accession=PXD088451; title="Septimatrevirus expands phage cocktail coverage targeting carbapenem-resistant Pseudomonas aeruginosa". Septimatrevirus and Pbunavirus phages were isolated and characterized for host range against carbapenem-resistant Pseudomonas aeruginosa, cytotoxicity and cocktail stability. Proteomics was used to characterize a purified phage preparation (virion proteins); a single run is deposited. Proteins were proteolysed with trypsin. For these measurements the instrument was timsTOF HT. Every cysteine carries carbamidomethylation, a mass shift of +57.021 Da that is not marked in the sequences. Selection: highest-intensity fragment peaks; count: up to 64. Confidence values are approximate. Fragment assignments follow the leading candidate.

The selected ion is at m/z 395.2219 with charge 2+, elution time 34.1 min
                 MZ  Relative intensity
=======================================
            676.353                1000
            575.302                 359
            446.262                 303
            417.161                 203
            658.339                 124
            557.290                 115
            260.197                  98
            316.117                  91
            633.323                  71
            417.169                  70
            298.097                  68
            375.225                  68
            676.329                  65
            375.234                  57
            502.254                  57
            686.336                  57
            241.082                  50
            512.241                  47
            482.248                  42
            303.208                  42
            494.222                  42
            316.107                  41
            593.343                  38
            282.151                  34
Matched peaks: 260.197 is y2, 375.225 is y3, 446.262 is y4, 575.302 is y5, 676.353 is y6, 557.290 is y5-H2O, 658.339 is y6-H2O, 512.241 is b5-H2O, 316.117 is EAD internal, 417.161 is TEAD internal
Rank 1: LTEADLK
Confidence: 0.99
PTMs: none | Precursor mass error: +1.6 ppm | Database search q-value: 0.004 | Precursor neutral mass: 788.429 Da | Order not fixed by the main ion series: L6-K7